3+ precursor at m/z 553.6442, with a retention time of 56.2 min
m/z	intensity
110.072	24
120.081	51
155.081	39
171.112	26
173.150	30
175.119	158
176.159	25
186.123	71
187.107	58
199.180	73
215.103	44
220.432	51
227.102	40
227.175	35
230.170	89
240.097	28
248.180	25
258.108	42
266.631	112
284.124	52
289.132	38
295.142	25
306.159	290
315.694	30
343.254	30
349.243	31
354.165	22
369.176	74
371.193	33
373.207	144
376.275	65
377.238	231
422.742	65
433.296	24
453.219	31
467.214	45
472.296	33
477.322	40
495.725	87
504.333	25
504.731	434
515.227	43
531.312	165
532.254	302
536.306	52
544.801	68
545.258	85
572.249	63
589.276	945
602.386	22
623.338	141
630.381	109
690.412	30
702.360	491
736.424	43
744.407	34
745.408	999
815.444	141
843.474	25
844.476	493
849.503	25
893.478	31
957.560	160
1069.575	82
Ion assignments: 175.119 (y1) | 306.159 (y2) | 532.254 (y4) | 266.631 (y4^2+) | 589.276 (y5) | 295.142 (y5^2+) | 702.360 (y6) | 815.444 (y7) | 377.238 (b1) | 531.312 (b3) | 630.381 (b4) | 745.408 (b5) | 844.476 (b6) | 957.560 (b7) | 289.132 (y2-NH3) | 515.227 (y4-NH3) | 572.249 (y5-NH3) | 349.243 (a1) | 602.386 (a4) | 155.081 (internal PG) | 171.112 (internal LG) | 187.107 (internal VD-CO) | 199.180 (internal LL-CO) | 215.103 (internal VD) | 227.102 (internal PE) | 227.175 (internal LL) | 284.124 (internal GPE) | 369.176 (internal PGVD) | 371.193 (internal GVDV) | 120.081 (F immonium) | 230.170 (cleaved tag)
Call: (+229.16)-FPGVDVLLGPEMR (confidence 99%)
Elemental formula: C73[13C]4H124N17[15N]O20S
Intensity explained: 73%
Backbone bonds with an ion: 10 of 12
Observed mass: 1657.911 Da
Stretches of unproven order: P2-G3, P10-E11

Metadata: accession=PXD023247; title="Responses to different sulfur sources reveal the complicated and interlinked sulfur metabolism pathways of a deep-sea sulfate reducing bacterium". The origin of the sample is Oceanidesulfovibrio marinus. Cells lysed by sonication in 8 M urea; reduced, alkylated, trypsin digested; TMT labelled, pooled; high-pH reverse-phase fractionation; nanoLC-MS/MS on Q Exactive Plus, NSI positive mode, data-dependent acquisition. Experimental condition: run type: fraction series; strain: CS1; material: cells. Peptides were generated by digestion with trypsin. Which instrument and fragmentation? Q Exactive Plus and HCD.